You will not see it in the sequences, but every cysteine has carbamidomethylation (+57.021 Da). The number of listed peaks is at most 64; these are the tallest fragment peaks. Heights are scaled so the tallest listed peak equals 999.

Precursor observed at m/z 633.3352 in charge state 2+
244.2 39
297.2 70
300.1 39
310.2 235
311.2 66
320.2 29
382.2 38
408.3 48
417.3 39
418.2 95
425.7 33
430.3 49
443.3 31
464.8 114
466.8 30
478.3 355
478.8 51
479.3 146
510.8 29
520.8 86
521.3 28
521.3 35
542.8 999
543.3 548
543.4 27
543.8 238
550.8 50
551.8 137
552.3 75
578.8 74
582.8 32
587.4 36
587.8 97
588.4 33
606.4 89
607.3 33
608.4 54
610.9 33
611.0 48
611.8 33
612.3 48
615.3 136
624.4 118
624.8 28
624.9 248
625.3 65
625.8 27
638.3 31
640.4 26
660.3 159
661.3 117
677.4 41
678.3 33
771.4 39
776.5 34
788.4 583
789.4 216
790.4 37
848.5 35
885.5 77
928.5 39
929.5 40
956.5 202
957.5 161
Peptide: TCRLEKPAKY
Assignment confidence: firm, 99%
PTMs: only the fixed ones
Chemical formula: C55H92N16O16S
Explained intensity: 49%
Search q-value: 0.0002
Protein: Glyceraldehyde-3-phosphate dehydrogenase (GAPDH, P04406)
Observed mass: 1264.656 Da
Fragment assignments: 244.2 is b2-H2O | 310.2 is y2 | 418.2 is b3 | 478.3 is y4 | 542.8 is b9^2 | 582.8 is y9^2 | 606.4 is y5 | 607.3 is y5+i | 624.4 is p-H2O^2 | 660.3 is b5 | 771.4 is b6-NH3 | 788.4 is b6 | 789.4 is b6+i | 848.5 is y7 | 885.5 is b7 | 928.5 is a8 | 956.5 is b8

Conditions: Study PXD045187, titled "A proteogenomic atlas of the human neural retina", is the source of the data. Taxon: Homo sapiens. Conditions of this sample: material: neural retina; clinical group: healthy (no visual impairment). Proteins were proteolysed with chymotrypsin. These spectra were measured on timsTOF Pro 2. Expect fragment mass errors of up to 0.5 m/z.